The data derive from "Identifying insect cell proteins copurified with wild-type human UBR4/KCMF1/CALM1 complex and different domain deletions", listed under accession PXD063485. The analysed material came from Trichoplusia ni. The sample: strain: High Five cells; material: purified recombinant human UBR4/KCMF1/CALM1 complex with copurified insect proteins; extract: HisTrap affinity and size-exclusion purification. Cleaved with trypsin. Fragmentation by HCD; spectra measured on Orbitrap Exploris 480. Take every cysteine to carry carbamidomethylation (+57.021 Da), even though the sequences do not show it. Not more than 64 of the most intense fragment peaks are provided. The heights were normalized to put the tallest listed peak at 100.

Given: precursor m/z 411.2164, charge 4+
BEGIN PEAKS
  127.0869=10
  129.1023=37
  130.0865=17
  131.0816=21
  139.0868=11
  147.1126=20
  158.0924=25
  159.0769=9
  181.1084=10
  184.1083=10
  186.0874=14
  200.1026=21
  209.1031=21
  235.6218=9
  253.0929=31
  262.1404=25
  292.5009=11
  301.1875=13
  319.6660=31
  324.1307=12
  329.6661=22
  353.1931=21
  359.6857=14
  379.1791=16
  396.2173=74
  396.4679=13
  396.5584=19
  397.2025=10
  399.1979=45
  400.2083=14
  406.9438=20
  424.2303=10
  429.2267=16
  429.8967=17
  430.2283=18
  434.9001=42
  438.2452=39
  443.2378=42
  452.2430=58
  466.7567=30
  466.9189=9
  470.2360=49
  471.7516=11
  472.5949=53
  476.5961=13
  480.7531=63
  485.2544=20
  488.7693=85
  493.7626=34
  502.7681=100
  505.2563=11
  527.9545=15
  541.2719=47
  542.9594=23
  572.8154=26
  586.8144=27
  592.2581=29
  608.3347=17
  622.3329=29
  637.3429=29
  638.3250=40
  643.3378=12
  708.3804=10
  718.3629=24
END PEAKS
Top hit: SAYRRAPTTPAAHDK
Estimated confidence: 99%
Other candidates: none close
Molecular formula: C70H112N24O22; Monoisotopic mass: 1640.8383 Da; Matched intensity: 42%; Cleavages seen: 9 of 14; Observed mass: 1640.836 Da
Fragment ions: y1-H2O at 129.1023, y1-NH3 at 130.0865, a2 at 131.0816, y1 at 147.1126, b2 at 159.0769, y3(2+) at 200.1026, y4(2+) at 235.6218, y2 at 262.1404, y6(2+) at 319.6660, AHD internal at 324.1307, b6(2+) at 353.1931, y3 at 399.1979, b8-H2O(2+) at 443.2378, b8(2+) at 452.2430, y4 at 470.2360, b9-H2O(2+) at 493.7626, b9(2+) at 502.7681, y5 at 541.2719, b11(2+) at 586.8144, b12(2+) at 622.3329, y6 at 638.3250